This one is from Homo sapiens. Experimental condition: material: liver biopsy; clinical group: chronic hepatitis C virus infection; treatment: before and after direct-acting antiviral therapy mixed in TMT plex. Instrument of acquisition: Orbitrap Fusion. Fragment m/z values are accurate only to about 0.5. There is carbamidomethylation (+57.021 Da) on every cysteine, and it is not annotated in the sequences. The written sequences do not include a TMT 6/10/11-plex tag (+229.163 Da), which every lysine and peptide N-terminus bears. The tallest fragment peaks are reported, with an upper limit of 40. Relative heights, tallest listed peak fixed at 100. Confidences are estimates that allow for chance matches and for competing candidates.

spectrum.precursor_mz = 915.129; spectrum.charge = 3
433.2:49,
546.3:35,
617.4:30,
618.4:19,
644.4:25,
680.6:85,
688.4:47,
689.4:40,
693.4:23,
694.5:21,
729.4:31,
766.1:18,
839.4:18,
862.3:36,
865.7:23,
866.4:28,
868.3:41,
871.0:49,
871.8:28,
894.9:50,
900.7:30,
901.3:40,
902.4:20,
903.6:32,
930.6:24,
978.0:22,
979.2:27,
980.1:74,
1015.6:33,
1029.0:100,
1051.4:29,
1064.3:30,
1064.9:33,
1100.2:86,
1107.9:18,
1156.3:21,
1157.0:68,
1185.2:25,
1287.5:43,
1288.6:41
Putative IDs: no confident match
Observed mass: 2742.365 Da